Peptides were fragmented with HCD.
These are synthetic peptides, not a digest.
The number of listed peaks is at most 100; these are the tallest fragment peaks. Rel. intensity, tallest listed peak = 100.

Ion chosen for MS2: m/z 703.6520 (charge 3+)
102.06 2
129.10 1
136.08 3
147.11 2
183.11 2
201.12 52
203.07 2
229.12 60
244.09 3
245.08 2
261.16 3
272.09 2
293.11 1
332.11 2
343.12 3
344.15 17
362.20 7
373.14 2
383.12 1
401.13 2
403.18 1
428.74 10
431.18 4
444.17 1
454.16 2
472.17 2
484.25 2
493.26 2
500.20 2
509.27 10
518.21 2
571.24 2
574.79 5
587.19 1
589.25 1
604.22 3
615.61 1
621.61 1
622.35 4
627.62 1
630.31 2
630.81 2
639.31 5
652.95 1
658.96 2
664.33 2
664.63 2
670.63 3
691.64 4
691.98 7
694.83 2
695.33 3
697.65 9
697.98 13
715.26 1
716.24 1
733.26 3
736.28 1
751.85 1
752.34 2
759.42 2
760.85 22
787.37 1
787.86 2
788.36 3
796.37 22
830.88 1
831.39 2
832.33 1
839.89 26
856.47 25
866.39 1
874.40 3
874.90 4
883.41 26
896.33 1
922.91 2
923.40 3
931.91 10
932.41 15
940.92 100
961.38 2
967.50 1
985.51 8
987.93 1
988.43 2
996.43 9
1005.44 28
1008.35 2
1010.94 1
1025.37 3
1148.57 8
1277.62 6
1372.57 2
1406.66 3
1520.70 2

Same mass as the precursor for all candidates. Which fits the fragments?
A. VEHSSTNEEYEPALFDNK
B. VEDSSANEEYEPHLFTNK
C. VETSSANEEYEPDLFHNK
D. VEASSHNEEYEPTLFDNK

B fits best. Matches (b and y ions) = 5 for A, 29 for B, 5 for C and 6 for D.

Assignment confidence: high, 99%
Annotation:
imm(E) 102.06
y1-H2O+ 129.10
imm(Y) 136.08
y1+ 147.11
a2+ 201.12
internal-DS 203.07
b2+ 229.12
internal-NE 244.09
internal-ED 245.08
y2+ 261.16
internal-EY 293.11
internal-EDS 332.11
b3+ 344.15
y3+ 362.20
internal-NEE 373.14
a4+ 403.18
y7++ 428.74
b4+ 431.18
internal-ANEE 444.17
y8-H2O++ 484.25
y8++ 493.26
b5-H2O+ 500.20
y4+ 509.27
b5+ 518.21
b6-H2O+ 571.24
y9++ 574.79
b6+ 589.25
y5+ 622.35
y16+++ 627.62
y10-H2O++ 630.31
y10-H2O++ M+1 630.81
y10++ 639.31
y17+++ 670.63
y11-H2O++ 694.83
y11-H2O++ M+1 695.33
p-H2O+++ 697.65
p-NH3+++ 697.98
y12-H2O++ 751.85
y12-NH3++ 752.34
y6+ 759.42
y12++ 760.85
y13-H2O++ 787.37
y13-NH3++ 787.86
y13-NH3++ M+1 788.36
y13++ 796.37
y14-H2O++ 830.88
y14-H2O++ M+1 831.39
b8+ 832.33
y14++ 839.89
y7+ 856.47
y15-H2O++ 874.40
y15-NH3++ 874.90
y15++ 883.41
y16-H2O++ 931.91
y16-NH3++ 932.41
y16++ 940.92
b9+ 961.38
y8-H2O+ 967.50
y8+ 985.51
y17-H2O++ 996.43
y17++ 1005.44
y9+ 1148.57
y10+ 1277.62
y11+ 1406.66
y12+ 1520.70